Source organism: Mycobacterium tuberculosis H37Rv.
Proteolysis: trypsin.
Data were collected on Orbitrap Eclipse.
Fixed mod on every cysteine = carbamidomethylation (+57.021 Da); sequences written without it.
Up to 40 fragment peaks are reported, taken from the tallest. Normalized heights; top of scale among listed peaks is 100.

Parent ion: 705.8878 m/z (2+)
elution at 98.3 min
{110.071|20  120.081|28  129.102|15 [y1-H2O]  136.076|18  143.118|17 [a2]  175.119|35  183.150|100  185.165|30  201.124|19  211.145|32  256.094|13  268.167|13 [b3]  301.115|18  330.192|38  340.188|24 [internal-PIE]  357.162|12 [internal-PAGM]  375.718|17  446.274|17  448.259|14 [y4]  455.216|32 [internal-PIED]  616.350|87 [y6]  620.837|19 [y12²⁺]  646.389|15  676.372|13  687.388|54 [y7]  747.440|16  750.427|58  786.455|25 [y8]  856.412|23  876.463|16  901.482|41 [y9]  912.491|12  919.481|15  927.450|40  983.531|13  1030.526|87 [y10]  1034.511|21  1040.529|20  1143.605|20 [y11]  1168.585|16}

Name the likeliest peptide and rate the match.
GLPIEDVAPAGMLK
Match probability: 99%
Likely co-fragmented peptide: FLTNHTVVAVDGDTTVTGLR, 3+, precursor 706.04. Ions: y1 175.119, y4 446.274, y6 646.389, y7 747.440, b8 912.491, y9 919.481, b9 983.531, y10 1034.511